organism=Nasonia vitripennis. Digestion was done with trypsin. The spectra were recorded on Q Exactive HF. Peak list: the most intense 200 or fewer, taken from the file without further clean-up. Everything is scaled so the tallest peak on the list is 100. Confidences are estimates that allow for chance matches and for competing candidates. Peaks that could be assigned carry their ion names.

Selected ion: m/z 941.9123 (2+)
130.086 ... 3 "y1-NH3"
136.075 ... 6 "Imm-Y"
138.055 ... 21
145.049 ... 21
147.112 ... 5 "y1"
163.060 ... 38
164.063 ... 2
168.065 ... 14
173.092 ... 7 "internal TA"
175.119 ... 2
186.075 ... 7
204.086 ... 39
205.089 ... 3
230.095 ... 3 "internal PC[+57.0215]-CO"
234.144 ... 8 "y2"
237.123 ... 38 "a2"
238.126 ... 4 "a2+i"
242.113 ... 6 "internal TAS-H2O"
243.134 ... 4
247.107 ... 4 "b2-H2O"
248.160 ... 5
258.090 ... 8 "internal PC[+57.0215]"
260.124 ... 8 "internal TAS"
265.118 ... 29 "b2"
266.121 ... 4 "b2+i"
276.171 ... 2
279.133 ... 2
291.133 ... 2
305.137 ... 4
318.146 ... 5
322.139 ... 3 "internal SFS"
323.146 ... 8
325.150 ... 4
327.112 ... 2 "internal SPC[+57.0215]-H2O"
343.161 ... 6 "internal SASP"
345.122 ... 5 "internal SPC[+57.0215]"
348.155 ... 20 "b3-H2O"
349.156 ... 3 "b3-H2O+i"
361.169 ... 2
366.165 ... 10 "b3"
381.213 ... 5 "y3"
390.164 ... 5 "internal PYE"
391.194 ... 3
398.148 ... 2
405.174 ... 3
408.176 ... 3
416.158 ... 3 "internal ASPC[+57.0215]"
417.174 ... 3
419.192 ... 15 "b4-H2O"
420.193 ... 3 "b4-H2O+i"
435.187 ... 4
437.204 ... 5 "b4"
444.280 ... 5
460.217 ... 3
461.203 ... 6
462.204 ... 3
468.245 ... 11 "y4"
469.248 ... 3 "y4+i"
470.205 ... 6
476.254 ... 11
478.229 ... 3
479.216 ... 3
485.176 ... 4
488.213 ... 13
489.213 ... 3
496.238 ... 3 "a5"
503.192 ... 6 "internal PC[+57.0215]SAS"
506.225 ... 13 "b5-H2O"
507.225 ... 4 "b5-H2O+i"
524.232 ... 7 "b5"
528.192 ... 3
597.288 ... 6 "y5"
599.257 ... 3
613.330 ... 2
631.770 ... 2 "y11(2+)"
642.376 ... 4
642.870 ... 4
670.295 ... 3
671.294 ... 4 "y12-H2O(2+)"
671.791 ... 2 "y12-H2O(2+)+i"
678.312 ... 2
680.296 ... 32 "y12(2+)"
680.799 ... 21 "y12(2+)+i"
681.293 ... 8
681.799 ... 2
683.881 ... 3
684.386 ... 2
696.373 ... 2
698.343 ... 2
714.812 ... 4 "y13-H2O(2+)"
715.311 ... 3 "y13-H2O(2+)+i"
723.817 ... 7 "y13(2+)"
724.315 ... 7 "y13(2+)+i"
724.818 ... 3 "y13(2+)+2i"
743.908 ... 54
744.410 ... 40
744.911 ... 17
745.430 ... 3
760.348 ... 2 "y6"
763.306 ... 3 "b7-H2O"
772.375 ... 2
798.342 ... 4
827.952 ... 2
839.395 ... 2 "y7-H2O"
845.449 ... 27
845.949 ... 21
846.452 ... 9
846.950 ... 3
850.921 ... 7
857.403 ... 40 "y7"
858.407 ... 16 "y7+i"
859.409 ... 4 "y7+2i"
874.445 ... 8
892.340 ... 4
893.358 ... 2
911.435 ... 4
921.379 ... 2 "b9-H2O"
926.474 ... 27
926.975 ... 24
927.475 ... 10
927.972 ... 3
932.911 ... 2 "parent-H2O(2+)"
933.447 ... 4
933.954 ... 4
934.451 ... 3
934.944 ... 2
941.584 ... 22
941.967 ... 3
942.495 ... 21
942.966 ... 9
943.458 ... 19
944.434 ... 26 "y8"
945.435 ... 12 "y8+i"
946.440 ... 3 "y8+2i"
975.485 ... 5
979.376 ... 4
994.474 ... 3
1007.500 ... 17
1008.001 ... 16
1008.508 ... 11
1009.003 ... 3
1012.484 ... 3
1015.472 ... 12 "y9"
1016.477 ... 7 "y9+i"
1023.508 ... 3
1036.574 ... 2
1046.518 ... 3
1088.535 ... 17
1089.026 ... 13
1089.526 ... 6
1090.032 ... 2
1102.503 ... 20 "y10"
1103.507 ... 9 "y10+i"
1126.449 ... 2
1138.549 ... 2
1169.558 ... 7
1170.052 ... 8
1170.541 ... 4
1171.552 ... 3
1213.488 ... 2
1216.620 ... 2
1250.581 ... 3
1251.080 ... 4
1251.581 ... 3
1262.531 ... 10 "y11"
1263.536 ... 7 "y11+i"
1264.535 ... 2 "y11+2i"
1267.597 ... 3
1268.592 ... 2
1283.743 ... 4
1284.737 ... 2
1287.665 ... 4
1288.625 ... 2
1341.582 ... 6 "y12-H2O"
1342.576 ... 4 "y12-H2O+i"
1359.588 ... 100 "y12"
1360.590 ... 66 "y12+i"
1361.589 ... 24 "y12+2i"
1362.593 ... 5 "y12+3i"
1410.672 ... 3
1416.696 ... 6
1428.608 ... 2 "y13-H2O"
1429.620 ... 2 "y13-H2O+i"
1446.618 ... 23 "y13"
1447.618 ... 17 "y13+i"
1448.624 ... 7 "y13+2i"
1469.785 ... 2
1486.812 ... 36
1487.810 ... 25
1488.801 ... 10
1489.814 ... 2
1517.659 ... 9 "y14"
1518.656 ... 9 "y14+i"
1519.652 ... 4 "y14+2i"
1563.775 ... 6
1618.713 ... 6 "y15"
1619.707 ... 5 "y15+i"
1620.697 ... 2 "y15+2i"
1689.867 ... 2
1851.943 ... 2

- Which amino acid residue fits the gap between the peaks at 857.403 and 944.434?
  Taking the difference yields 87.031, in agreement with serine (S), residue mass 87.032.

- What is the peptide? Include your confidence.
  #1 TYTASPC[+57.0215]SASPYESFSK, probability 0.99

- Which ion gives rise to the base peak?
  It is y12 at m/z 1359.588: the last 12 residues (PCSASPYESFSK), charge 1+.

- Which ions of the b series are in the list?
  b2, b3, b4 and b5.